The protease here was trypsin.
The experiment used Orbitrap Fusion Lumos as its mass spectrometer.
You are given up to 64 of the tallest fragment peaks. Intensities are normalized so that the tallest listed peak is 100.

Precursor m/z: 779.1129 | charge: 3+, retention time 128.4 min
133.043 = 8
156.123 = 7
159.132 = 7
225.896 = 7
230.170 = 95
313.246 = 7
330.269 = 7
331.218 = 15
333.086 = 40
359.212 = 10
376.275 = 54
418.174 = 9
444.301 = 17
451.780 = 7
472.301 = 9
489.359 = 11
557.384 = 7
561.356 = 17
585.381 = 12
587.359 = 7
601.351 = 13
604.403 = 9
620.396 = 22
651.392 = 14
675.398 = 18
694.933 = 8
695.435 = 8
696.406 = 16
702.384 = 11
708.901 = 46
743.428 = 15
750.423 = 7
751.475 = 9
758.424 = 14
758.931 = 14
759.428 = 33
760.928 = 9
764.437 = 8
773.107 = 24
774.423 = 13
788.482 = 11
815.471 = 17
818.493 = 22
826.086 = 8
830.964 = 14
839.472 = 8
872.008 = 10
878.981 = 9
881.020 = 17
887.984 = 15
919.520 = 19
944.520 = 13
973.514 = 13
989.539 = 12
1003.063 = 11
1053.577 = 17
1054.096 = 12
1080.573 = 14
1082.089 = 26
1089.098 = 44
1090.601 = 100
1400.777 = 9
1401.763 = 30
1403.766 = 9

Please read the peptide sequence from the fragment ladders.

Converting the precursor at m/z 779.1129 (3+) to neutral mass gives 2334.317 Da.

y series | from C-terminus | start H2O + H+ (19.018):
y1 376.275: +357.257 = K(+229.16)
y3 561.356: +185.081 = a mass that would fit A + N, or G + Q
y4 675.398: +114.042 = N
y5 788.482: +113.084 = L/I
y6 919.520: +131.038 = M
Delta (MH+ - last y): 1415.80 = a gap (residues unknown)

Stepping through the b ions from the N-terminus, beginning from a proton (1.007):
b1 331.218: +330.211 = T with the terminal +229.16
b2 444.301: +113.083 = L/I
b4 702.384: +258.083 = perhaps E + E
b5 815.471: +113.087 = L/I
b6 944.520: +129.049 = E

Joining the ladders at b 944.520 and y 919.520: 472.29 = a mass that would fit D + K(+229.16)

Partial sequence: [TMT6plex]-TL[258.083 Da]LE[472.29 Da]MLN[185.081 Da]K[TMT6plex]. Any L could be I.

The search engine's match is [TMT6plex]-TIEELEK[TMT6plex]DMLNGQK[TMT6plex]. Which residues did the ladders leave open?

EE accounts for the 258.083 gap (calc. 258.085).
K[TMT6plex]D accounts for the 472.29 gap (calc. 472.285).
GQ accounts for the 185.081 gap (calc. 185.080).
The peptide's calculated mass is 2334.307 Da.

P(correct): 0.99
Ion assignments: whole tag 230.170, b1 331.218, y1 376.275, b2 444.301, y3 561.356, b7++ 651.392, y4 675.398, y8++ 696.406, b4 702.384, b8++ 708.901, y9++ 760.928, p-H2O+++ 773.107, b9++ 774.423, y5 788.482, b5 815.471, b10++ 830.964, b11-H2O++ 878.981, b11++ 887.984, y6 919.520, b6 944.520, y13++ 1003.063